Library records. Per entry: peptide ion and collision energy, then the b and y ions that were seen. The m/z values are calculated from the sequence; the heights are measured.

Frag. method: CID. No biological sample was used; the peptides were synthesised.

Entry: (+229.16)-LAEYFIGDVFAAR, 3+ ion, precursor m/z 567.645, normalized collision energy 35
[175.12, 13] <y1>
[246.16, 18] <y2>
[282.17, 3] <y5^2>
[317.19, 24] <y3>
[339.68, 3] <y6^2>
[343.25, 7] <b1>
[368.19, 6] <y7^2>
[414.29, 10] <b2>
[424.73, 32] <y8^2>
[464.26, 90] <y4>
[498.27, 21] <y9^2>
[543.33, 21] <b3>
[563.33, 7] <y5>
[579.80, 3] <y10^2>
[644.32, 4] <y11^2>
[678.36, 28] <y6>
[679.84, 11] <y12^2>
[706.40, 24] <b4>
[735.38, 100] <y7>
[848.46, 14] <y8>
[853.47, 70] <b5>
[966.55, 4] <b6>
[995.53, 1] <y9>
[1138.60, 11] <b8>

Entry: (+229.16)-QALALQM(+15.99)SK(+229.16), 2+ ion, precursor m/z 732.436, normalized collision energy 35
[358.23, 40] <b1>
[376.28, 20] <y1>
[429.27, 40] <b2>
[463.31, 20] <y2>
[542.35, 60] <b3>
[613.39, 100] <b4>
[851.49, 20] <y5>
[854.53, 40] <b6>
[922.52, 40] <y6>
[1106.64, 20] <y8>

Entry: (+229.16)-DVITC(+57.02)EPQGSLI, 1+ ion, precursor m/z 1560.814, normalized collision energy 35
[444.27, 4] <b2>
[557.35, 15] <b3>
[614.35, 11] <y6>
[658.40, 12] <b4>
[818.43, 19] <b5>
[903.42, 2] <y8>
[947.47, 100] <b6>
[1004.47, 1] <y9>
[1044.52, 5] <b7>
[1172.58, 19] <b8>
[1216.62, 1] <y11>
[1229.60, 13] <b9>
[1316.64, 29] <b10>
[1429.72, 27] <b11>

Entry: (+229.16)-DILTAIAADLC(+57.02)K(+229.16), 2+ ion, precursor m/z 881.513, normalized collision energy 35
[345.20, 35] <b1>
[376.28, 23] <y1>
[458.28, 41] <b2>
[536.31, 22] <y2>
[571.37, 51] <b3>
[649.39, 100] <y3>
[652.88, 2] <y10^2>
[672.41, 36] <b4>
[709.42, 2] <y11^2>
[743.45, 71] <b5>
[764.42, 36] <y4>
[835.45, 59] <y5>
[856.53, 78] <b6>
[906.49, 88] <y6>
[927.57, 52] <b7>
[998.61, 21] <b8>
[1019.58, 48] <y7>
[1090.61, 37] <y8>
[1113.64, 61] <b9>
[1191.66, 53] <y9>
[1226.72, 8] <b10>
[1304.74, 28] <y10>
[1386.75, 12] <b11>
[1417.83, 11] <y11>

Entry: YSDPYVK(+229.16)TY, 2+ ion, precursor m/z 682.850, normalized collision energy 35
[251.10, 3] <b2>
[283.13, 13] <y2>
[366.13, 10] <b3>
[370.23, 1] <y4^2>
[451.76, 3] <y5^2>
[463.18, 4] <b4>
[500.29, 89] <y6^2>
[541.79, 59] <b7^2>
[557.80, 51] <y7^2>
[592.31, 100] <b8^2>
[601.32, 8] <y8^2>
[626.25, 13] <b5>
[640.39, 97] <y3>
[725.31, 49] <b6>
[739.46, 25] <y4>
[902.52, 7] <y5>
[999.57, 46] <y6>
[1082.57, 20] <b7>
[1114.60, 11] <y7>
[1183.62, 1] <b8>
[1201.63, 1] <y8>

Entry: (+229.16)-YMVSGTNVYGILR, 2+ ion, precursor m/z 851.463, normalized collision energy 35
[288.20, 2] <y2>
[393.23, 49] <b1>
[401.29, 1] <y3>
[458.31, 6] <y4>
[496.78, 2] <y9^2>
[524.27, 67] <b2>
[589.83, 26] <y11^2>
[621.37, 14] <y5>
[623.34, 61] <b3>
[710.37, 28] <b4>
[720.44, 8] <y6>
[767.40, 8] <b5>
[834.48, 20] <y7>
[868.44, 7] <b6>
[935.53, 10] <y8>
[982.49, 27] <b7>
[992.55, 37] <y9>
[1079.58, 100] <y10>
[1081.55, 34] <b8>
[1178.65, 52] <y11>
[1244.62, 15] <b9>
[1301.64, 16] <b10>
[1309.69, 60] <y12>
[1414.72, 13] <b11>
[1527.81, 18] <b12>

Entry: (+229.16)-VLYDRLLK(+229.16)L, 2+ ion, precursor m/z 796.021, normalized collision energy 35
[329.24, 18] <b1>
[436.32, 30] <y5^2>
[438.76, 1] <b5^2>
[442.32, 14] <b2>
[489.36, 16] <y2>
[493.83, 2] <y6^2>
[551.84, 3] <b7^2>
[575.36, 3] <y7^2>
[602.44, 12] <y3>
[605.39, 7] <b3>
[631.91, 8] <y8^2>
[715.53, 20] <y4>
[720.41, 100] <b4>
[730.47, 62] <b8^2>
[871.63, 89] <y5>
[876.51, 9] <b5>
[986.66, 7] <y6>
[989.60, 3] <b6>
[1102.68, 13] <b7>
[1149.72, 15] <y7>
[1262.80, 25] <y8>

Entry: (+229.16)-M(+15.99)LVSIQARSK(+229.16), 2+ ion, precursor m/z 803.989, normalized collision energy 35
[376.28, 30] <y1>
[377.21, 31] <b1>
[409.76, 2] <y5^2>
[463.31, 30] <y2>
[466.30, 6] <y6^2>
[490.29, 23] <b2>
[509.81, 20] <y7^2>
[559.35, 23] <y8^2>
[572.84, 17] <b8^2>
[589.36, 53] <b3>
[615.89, 12] <y9^2>
[616.36, 16] <b9^2>
[619.41, 19] <y3>
[676.39, 6] <b4>
[690.45, 22] <y4>
[789.47, 17] <b5>
[818.50, 22] <y5>
[917.53, 14] <b6>
[931.59, 23] <y6>
[988.57, 12] <b7>
[1018.62, 100] <y7>
[1117.69, 53] <y8>
[1144.67, 19] <b8>
[1230.77, 52] <y9>
[1231.70, 36] <b9>